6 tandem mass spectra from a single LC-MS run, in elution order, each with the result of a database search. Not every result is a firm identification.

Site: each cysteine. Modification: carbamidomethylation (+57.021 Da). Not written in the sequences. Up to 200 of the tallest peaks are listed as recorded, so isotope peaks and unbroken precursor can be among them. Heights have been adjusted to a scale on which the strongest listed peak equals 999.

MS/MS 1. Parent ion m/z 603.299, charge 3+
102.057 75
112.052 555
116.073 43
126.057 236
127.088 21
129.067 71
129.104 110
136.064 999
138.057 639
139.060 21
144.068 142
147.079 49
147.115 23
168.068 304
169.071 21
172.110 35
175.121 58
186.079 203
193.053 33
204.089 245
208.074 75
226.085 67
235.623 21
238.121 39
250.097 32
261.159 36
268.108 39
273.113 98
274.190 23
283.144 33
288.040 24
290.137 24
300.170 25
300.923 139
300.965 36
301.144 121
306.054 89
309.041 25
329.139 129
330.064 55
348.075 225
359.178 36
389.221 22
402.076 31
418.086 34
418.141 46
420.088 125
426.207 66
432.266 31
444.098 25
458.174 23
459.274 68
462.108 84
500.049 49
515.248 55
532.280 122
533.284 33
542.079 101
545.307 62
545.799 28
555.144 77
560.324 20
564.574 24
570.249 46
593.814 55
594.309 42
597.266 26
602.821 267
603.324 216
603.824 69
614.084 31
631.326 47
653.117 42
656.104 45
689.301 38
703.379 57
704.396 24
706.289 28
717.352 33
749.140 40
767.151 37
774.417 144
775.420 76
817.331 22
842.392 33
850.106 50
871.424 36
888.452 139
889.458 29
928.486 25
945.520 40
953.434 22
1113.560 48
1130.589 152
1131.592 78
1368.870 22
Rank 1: unassigned

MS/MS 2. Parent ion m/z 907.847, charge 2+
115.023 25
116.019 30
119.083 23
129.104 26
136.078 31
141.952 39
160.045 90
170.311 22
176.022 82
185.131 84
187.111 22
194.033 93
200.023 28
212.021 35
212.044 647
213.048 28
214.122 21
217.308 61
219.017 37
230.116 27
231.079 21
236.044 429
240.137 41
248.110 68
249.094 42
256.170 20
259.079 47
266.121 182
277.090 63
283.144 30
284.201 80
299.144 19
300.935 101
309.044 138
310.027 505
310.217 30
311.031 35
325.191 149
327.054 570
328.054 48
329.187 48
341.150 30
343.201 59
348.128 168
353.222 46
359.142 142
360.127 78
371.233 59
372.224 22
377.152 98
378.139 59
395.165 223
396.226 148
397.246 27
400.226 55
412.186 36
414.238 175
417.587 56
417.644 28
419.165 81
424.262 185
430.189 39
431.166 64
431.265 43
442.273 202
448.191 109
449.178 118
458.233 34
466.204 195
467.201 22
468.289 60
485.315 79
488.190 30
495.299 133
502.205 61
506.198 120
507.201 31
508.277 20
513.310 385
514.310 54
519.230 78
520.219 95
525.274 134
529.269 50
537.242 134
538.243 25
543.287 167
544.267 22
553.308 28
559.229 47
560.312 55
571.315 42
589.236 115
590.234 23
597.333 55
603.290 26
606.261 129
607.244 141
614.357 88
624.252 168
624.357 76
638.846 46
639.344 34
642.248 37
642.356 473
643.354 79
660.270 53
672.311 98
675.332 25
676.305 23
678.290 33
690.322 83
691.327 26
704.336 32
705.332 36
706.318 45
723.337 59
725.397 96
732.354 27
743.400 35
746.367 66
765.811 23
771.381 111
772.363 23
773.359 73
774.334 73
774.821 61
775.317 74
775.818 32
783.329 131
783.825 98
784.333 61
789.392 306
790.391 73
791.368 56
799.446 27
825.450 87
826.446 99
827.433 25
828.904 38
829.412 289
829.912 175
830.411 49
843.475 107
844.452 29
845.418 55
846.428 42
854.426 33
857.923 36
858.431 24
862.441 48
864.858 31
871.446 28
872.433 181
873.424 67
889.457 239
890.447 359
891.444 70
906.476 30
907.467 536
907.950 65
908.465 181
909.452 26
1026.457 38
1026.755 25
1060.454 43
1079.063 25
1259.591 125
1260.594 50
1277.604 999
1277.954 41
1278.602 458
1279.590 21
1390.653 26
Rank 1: no peptide assigned

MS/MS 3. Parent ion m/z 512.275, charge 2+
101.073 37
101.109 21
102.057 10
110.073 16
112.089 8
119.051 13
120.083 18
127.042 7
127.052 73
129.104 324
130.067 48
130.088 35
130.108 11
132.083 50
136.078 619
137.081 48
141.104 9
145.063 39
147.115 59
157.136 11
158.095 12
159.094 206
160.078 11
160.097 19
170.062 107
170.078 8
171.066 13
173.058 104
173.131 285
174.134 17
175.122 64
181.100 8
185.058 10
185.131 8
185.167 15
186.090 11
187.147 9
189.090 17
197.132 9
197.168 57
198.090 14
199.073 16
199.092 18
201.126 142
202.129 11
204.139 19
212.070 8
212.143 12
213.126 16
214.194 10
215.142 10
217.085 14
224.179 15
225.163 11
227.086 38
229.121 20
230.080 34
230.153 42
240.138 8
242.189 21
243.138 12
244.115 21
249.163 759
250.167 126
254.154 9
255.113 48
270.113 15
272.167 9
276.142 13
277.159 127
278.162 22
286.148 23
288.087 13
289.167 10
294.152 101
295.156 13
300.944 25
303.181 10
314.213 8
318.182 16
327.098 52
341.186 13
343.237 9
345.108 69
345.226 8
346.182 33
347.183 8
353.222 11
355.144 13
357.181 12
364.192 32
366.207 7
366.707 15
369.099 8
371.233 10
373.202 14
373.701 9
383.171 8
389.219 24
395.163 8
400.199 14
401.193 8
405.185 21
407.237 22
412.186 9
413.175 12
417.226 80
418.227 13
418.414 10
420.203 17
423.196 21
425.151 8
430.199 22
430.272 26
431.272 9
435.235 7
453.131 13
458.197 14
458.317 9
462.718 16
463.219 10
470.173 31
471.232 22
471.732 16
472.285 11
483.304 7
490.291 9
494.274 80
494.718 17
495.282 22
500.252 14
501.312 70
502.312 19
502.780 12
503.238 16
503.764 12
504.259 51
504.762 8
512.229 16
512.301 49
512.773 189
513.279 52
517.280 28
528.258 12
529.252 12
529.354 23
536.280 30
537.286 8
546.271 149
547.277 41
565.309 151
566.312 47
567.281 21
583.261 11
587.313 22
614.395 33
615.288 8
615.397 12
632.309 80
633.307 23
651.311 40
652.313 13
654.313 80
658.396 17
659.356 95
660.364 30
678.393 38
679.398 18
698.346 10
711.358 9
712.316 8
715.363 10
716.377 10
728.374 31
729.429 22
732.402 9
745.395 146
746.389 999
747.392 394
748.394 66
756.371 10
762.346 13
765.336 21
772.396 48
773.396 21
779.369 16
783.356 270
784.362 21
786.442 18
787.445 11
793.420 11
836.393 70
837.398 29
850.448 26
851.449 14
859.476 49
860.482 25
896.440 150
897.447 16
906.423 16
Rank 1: no reliable match

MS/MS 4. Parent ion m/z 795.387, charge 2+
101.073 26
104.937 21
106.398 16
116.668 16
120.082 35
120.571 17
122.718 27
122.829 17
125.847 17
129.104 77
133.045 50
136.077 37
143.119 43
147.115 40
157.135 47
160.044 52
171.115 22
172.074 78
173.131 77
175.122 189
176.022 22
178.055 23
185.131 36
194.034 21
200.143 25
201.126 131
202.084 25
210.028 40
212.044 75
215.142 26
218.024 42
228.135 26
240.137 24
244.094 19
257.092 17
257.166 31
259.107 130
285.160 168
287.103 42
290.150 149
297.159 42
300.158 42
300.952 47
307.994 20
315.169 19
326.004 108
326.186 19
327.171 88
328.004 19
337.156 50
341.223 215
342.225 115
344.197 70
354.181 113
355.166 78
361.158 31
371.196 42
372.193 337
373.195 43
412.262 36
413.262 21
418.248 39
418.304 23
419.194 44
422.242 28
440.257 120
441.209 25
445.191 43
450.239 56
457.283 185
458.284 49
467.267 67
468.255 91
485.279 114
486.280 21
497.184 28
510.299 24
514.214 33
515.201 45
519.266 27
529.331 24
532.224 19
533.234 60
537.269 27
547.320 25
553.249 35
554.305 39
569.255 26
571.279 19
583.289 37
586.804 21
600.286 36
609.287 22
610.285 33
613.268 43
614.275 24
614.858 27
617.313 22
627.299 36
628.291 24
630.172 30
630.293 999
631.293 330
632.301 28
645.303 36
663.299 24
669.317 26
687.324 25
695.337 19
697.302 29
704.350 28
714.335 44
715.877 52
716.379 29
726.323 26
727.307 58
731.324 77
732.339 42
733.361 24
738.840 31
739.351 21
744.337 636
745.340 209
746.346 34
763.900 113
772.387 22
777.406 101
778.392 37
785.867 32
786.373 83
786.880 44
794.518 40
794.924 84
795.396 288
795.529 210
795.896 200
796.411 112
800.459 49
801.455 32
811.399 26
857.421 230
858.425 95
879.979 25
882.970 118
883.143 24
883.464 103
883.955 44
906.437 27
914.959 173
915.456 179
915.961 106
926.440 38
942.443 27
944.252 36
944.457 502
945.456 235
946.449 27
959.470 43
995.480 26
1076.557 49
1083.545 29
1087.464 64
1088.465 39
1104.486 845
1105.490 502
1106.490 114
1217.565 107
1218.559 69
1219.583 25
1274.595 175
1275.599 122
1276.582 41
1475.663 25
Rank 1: unassigned

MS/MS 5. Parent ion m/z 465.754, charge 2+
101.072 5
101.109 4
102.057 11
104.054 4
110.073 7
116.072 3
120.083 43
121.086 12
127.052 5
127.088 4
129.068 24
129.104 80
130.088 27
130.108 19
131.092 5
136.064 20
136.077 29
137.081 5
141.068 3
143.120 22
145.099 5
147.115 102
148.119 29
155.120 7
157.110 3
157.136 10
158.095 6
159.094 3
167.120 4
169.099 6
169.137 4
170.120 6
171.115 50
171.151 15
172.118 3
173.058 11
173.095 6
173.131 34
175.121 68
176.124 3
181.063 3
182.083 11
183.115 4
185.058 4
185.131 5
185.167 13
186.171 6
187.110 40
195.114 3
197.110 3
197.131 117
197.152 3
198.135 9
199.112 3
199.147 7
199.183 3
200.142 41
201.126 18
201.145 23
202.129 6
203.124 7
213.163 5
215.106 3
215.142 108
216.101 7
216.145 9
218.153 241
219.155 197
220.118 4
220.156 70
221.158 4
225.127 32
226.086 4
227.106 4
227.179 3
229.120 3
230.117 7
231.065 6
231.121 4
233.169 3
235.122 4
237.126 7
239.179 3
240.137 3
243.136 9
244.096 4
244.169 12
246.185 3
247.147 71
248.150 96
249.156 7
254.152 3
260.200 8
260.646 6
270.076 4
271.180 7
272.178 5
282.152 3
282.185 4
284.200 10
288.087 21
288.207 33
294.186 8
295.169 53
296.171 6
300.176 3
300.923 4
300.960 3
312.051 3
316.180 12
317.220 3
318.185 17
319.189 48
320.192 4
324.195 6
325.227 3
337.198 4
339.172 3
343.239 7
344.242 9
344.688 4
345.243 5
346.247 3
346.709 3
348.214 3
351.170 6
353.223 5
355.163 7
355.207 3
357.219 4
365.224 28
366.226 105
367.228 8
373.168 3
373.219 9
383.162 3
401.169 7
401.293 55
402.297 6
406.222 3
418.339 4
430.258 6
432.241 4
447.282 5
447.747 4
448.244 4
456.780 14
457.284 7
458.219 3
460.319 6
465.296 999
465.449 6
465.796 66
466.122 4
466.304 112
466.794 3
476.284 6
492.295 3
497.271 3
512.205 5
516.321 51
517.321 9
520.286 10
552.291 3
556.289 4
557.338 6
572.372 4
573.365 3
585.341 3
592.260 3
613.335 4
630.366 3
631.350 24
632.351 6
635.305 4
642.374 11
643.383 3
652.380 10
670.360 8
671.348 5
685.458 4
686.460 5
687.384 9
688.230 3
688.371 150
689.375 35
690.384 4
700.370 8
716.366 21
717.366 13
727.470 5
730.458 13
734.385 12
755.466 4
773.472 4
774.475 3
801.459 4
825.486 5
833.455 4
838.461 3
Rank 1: not identified

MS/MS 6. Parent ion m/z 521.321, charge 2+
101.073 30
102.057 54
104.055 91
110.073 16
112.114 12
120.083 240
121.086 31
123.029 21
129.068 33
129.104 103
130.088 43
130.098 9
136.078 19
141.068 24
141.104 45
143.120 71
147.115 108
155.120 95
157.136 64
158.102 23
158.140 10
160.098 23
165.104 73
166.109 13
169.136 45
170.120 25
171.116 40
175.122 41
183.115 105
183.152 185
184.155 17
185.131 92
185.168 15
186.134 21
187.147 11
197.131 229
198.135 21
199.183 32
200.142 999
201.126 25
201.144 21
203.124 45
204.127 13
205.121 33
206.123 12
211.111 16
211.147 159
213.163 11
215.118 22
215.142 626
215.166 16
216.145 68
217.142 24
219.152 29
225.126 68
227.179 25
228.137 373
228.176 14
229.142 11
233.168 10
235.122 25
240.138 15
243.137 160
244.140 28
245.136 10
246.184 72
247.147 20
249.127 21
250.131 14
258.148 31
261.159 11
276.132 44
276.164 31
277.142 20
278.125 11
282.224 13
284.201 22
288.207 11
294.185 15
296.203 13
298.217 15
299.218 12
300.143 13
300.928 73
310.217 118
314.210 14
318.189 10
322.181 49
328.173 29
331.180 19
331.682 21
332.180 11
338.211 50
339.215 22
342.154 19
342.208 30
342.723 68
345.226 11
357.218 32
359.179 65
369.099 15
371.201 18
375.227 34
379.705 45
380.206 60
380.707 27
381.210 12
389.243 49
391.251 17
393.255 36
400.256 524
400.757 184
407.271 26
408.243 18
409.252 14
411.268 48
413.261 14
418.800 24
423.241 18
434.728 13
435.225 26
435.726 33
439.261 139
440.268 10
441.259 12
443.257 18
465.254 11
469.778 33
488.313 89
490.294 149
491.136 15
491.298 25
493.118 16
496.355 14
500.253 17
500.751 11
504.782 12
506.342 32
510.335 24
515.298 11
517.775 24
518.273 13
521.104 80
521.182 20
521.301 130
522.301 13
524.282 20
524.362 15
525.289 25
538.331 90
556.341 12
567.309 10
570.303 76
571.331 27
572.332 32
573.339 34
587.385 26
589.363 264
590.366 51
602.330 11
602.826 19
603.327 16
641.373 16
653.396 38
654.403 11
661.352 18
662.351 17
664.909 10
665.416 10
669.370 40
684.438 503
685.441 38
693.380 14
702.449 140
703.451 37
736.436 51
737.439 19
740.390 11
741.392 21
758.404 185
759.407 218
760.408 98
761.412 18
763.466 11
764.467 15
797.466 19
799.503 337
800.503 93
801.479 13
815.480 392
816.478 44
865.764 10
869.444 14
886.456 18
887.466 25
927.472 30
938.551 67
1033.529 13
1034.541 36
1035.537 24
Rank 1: ELPLVTLEK, 95%
Bonds covered: 6 of 8
Fragment annotation: y1 147.115, y3 389.243, y4 490.294, y5 589.363, y6 702.449, y7 799.503, y7^2 400.256, b2 243.137, b6 653.396, y1-H2O 129.104, y1-NH3 130.088, y2-H2O 258.148, y5-NH3 572.332, y6-H2O 684.438, y6-H2O^2 342.723, y7-H2O^2 391.251, b2-H2O 225.126, b3-H2O 322.181, a1 102.057, a2 215.142, internal LVT-H2O 296.203, internal PLV 310.217, internal LVT 314.210, internal PLVT 411.268, internal VTLE 443.257, a2 13C 216.145, b2 13C 244.140, y7^2 13C 400.757, y4 13C 491.298, y5 13C 590.366, b6 13C 654.403, y6-H2O 13C 685.441, y6 13C 703.451, y7 13C 800.503
Probable co-eluting peptide: EIIAVFQPHTFTR (3+), giving y1 175.122, y3 423.241, y5 661.352, y6 758.404, y8 1033.529

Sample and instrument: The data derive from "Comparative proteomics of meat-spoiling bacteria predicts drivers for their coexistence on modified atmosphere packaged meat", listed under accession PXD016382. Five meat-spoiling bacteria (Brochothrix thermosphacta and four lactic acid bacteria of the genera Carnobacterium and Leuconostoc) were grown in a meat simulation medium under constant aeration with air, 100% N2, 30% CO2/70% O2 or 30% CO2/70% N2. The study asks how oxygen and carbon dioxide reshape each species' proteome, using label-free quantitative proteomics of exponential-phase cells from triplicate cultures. Sample conditions: material: bacterial cells; medium: meat simulation medium; time: exponential growth phase. Digestion protease: trypsin. Setup: Q Exactive HF-X, HCD.